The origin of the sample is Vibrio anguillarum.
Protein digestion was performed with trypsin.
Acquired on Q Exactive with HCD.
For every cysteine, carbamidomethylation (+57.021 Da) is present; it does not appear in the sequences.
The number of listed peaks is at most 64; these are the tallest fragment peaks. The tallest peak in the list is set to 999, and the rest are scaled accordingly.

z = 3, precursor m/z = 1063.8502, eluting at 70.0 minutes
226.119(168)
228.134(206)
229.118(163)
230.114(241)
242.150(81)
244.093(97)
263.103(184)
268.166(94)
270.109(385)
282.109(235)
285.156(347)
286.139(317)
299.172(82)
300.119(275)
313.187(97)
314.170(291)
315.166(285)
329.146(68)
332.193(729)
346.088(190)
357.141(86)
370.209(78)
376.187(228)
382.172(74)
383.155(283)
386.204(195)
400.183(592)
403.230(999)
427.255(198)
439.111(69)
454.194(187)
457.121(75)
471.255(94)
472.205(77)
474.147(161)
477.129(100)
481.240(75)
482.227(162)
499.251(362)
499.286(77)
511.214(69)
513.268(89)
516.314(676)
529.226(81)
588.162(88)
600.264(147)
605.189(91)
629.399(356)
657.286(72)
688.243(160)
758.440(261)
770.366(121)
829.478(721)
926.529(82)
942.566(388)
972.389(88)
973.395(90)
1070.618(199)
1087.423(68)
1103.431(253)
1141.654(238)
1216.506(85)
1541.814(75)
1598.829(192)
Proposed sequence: NVADVQDDDMIFDLGPDSTAQLAEIIANAK, probability 99%
Formula: C136H217N35O51S | Monoisotopic mass: 3188.5183 Da | Mass error: +3.3 ppm | Backbone bonds with an ion: 17 of 29 | Protein match: Phosphoglycerate kinase (pgk, A0ABD4QZ19) | Residues: 273-302 | Organism: Vibrio anguillarum | Neutral mass: 3188.529 Da | Stretches of unproven order: N1-A3, Q6-D9, F12-L14, P16-T19, N28-K30
Interpreted peaks: 228.13 = int. VQ, 229.12 = int. DL, 242.15 = int. QL, 244.09 = int. QD, 263.10 = int. FD, 268.17 = int. LGP, 270.11 = int. GPD, 282.11 = int. PDS-H2O, 285.16 = b3, 286.14 = int. VAD, 299.17 = int. IAN, 300.12 = int. PDS, 313.19 = int. AQL, 314.17 = int. LAE, 315.17 = y3-NH3, 332.19 = y3, 346.09 = int. DDD, 357.14 = int. GPDS, 370.21 = int. IANA, 376.19 = int. IFD, 382.17 = b4-H2O, 383.16 = b4-NH3, 386.20 = y4-NH3, 400.18 = b4, 403.23 = y4, 427.26 = int. LAEI, 471.26 = a5, 472.21 = int. PDSTA, 474.15 = int. QDDD, 477.13 = int. DDDM, 481.24 = b5-H2O, 482.23 = b5-NH3, 499.25 = b5, 499.29 = y5-NH3, 516.31 = y5, 600.26 = int. PDSTAQ, 629.40 = y6, 758.44 = y7, 829.48 = y8, 942.57 = y9, 972.39 = b9, 973.40 = b9 iso1, 1070.62 = y10, 1103.43 = b10, 1141.65 = y11, 1216.51 = b11, 1541.81 = y15, 1598.83 = y16